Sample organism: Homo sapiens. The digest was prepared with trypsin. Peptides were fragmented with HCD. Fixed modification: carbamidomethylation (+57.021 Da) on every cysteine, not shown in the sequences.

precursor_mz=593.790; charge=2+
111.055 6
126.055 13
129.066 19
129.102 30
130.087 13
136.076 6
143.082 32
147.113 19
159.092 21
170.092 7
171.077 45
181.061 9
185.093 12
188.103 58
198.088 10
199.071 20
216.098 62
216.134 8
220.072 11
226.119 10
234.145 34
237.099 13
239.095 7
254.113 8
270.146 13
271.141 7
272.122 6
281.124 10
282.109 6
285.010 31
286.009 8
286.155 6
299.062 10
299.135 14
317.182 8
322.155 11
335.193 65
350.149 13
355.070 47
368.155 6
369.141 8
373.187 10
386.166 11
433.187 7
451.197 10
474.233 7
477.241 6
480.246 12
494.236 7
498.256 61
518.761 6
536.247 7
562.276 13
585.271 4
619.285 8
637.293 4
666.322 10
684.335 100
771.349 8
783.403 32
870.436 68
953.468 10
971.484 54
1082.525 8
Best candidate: NTTSVWYTSK, very high, 99%
PTMs: none; Matched intensity: 67%; Backbone bonds with an ion: 8 of 9; Neutral mass: 1185.565 Da; Stretches of unproven order: N1-T2
Labelled peaks:
111.055 6 n/a
126.055 13 n/a
129.066 19 n/a
129.102 30 y1-H2O
130.087 13 y1-NH3
136.076 6 immonium Y
143.082 32 n/a
147.113 19 y1
159.092 21 immonium W
170.092 7 n/a
171.077 45 n/a
181.061 9 n/a
185.093 12 n/a
188.103 58 a2
198.088 10 b2-H2O
199.071 20 b2-NH3
216.098 62 b2
216.134 8 y2-H2O
220.072 11 n/a
226.119 10 n/a
234.145 34 y2
237.099 13 n/a
239.095 7 n/a
254.113 8 n/a
270.146 13 n/a
271.141 7 n/a
272.122 6 n/a
281.124 10 n/a
282.109 6 n/a
285.010 31 n/a
286.009 8 n/a
286.155 6 int(VW)
299.062 10 n/a
299.135 14 b3-H2O
317.182 8 y3-H2O
322.155 11 int(WY-CO)
335.193 65 y3
350.149 13 int(WY)
355.070 47 n/a
368.155 6 n/a
369.141 8 n/a
373.187 10 int(SVW)
386.166 11 b4-H2O
433.187 7 int(WYT-H2O)
451.197 10 int(WYT)
474.233 7 int(TSVW)
477.241 6 y8-H2O 2+
480.246 12 y4-H2O
494.236 7 n/a
498.256 61 y4
518.761 6 n/a
536.247 7 int(SVWY)
562.276 13 n/a
585.271 4 n/a
619.285 8 n/a
637.293 4 n/a
666.322 10 y5-H2O
684.335 100 y5
771.349 8 n/a
783.403 32 y6
870.436 68 y7
953.468 10 y8-H2O
971.484 54 y8
1082.525 8 n/a